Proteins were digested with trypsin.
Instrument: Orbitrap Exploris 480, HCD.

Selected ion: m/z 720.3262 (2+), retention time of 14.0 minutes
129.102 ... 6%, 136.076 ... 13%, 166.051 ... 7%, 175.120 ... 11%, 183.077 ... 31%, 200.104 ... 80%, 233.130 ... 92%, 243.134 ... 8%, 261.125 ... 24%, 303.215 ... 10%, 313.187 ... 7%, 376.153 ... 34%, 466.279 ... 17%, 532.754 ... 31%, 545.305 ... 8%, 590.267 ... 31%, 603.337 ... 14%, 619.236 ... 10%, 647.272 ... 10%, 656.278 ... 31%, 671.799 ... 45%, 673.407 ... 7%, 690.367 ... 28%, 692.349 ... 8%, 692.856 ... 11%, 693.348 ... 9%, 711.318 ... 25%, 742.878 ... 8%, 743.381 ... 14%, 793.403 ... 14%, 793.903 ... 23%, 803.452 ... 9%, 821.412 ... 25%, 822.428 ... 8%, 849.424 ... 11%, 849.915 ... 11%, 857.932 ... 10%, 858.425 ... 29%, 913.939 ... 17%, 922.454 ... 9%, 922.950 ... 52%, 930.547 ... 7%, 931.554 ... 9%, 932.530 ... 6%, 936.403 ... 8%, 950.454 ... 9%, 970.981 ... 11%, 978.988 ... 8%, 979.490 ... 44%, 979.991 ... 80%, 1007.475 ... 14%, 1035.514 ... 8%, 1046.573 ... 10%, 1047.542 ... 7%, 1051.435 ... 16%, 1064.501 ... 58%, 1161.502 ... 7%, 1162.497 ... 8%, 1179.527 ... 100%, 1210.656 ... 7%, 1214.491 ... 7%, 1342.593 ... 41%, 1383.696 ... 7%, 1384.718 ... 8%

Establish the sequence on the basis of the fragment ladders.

The precursor ion (m/z 720.3262, charge 2+) has a neutral mass of 1438.638 Da.

We read the y series from the C-terminus, starting from water plus a proton (19.018):
y2 303.215: +284.197 = a gap that could be K + R
y3 466.279: +163.064 = Y
y4 603.337: +137.058 = H
y5 690.367: +87.030 = S
y6 821.412: +131.045 = M
y7 950.454: +129.042 = E
y8 1007.475: +57.021 = G
y9 1064.501: +57.026 = G
y10 1179.527: +115.026 = D
y11 1342.593: +163.066 = Y
Taking the last y ion from MH+ leaves 97.05 = P

b ladder as read from the N-terminus, with a proton (1.007) as the base:
b2 261.125: +260.118 = a gap that could be L/I + M(+15.99), or P + Y
b3 376.153: +115.028 = D
b? 619.236: +243.083 = a gap that could be D + Q, or E + N, or G + W

Partial sequence: PYDGGEMSHY(284.197 Da).

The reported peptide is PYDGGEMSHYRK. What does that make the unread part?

284.197: RK, 284.196 by calculation
Whole peptide: calculated 1438.630 Da, measured 1438.638.

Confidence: 99%
Identified fragments: 129.102 y1-H2O; 136.076 immonium Y; 233.130 a2; 261.125 b2; 303.215 y2; 376.153 b3; 466.279 y3; 532.754 y9^2; 590.267 y10^2; 603.337 y4; 619.236 b6; 647.272 b11^2; 671.799 y11^2; 690.367 y5; 711.318 p-H2O^2; 821.412 y6; 950.454 y7; 1007.475 y8; 1064.501 y9; 1162.497 y10-NH3; 1179.527 y10; 1342.593 y11